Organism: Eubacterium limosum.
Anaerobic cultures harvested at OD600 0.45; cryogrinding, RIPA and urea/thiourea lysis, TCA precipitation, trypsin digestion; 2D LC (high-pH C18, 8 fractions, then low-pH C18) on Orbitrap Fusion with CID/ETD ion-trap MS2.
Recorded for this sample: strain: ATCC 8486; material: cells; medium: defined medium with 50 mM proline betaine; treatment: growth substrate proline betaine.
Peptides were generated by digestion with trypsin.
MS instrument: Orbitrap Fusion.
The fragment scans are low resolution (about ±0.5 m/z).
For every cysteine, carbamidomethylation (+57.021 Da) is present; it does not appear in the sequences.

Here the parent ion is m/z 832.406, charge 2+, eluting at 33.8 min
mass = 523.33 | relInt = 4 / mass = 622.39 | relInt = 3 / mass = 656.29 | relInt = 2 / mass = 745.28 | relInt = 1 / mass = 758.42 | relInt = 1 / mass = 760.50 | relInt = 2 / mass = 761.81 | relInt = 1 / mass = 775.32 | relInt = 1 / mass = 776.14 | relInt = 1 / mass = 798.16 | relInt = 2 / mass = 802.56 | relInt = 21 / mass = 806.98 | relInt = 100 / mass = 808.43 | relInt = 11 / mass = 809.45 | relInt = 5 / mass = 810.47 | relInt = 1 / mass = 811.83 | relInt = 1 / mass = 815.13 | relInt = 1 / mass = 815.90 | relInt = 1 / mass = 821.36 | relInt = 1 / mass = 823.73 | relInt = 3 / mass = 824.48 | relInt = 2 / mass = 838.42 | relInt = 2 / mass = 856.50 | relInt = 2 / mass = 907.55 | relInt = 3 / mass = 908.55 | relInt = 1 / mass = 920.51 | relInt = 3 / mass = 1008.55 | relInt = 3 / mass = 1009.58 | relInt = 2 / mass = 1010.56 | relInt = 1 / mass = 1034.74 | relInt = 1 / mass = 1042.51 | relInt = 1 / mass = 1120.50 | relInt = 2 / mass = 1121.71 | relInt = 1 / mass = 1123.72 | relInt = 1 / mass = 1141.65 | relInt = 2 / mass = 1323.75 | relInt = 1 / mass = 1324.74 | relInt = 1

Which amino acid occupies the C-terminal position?
Arginine, symbol R.

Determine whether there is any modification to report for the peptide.
No, nothing to report.

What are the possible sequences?
* NPESDLTVWVNYAR: 99%

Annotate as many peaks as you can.
m/z 523.33: y4+
m/z 622.39: y5+
m/z 808.43: y6+
m/z 809.45: y6+ iso1
m/z 856.50: b8+
m/z 907.55: y7+
m/z 908.55: y7+ iso1
m/z 1008.55: y8+
m/z 1009.58: y8+ iso1
m/z 1042.51: b9+
m/z 1141.65: b10+

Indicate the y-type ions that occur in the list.
y4, y5, y6, y7 and y8.